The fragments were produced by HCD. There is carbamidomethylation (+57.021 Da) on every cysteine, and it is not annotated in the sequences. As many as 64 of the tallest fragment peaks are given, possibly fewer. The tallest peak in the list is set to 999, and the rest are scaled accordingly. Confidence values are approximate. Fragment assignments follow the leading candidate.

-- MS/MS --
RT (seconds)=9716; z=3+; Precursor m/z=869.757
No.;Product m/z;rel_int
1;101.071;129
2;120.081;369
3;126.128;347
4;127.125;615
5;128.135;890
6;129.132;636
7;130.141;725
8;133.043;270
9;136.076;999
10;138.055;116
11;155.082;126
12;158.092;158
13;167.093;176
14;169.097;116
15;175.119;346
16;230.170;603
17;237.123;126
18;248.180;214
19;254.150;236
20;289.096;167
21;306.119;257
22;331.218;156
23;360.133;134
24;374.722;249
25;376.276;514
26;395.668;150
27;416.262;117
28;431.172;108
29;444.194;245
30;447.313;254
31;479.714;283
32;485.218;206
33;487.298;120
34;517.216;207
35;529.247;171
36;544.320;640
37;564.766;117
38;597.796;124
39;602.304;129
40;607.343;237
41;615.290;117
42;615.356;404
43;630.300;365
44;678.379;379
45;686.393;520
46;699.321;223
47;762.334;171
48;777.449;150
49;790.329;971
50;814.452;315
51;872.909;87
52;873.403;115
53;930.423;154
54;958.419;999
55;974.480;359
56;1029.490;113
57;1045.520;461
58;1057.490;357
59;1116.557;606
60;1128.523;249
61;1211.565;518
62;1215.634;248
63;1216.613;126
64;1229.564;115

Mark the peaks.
[(175.119, "y1 +R"), (416.262, "y3 +QL"), (487.298, "y4 +A"), (544.320, "y5 +G"), (615.356, "y6 +A"), (686.393, "y7 +A"), (814.452, "y8 +Q"), (974.480, "y9 +C"), (1045.520, "y10 +A"), (1116.557, "y11 +A"), (1215.634, "y12 +V"), (306.119, "b3 +[-17.0265]-QGH"), (517.216, "b6 +PGG"), (630.300, "b7 +L"), (790.329, "b8 +C"), (395.668, "b8++"), (444.194, "b9++ +P"), (958.419, "b10 +A"), (479.714, "b10++"), (1057.490, "b11 +V"), (529.247, "b11++"), (1128.523, "b12 +A"), (564.766, "b12++"), (1229.564, "b13 +T"), (615.290, "b13++"), (158.092, "y1-NH3"), (289.096, "b3-NH3"), (1211.565, "b13-H2O"), (602.304, "a7"), (762.334, "a8"), (930.423, "a10"), (1029.490, "a11"), (155.082, "int(PG)"), (169.097, "int(PA)"), (360.133, "int(ACQ)"), (431.172, "int(AACQ)"), (485.218, "int(PGGLC)"), (101.071, "imm. Q"), (133.043, "imm. C(cam)"), (136.076, "imm. Y")]

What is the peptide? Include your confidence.
[-17.0265]-QGHPGGLCPAVATYVAACQAAGAQLR
Probability: 99%

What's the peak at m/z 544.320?
mz=544.320; ion=y5; description=the last 5 residues (GAQLR), charge 1+

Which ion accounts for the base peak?
You are looking at imm. Y at m/z 136.076, which corresponds to the immonium ion of tyrosine.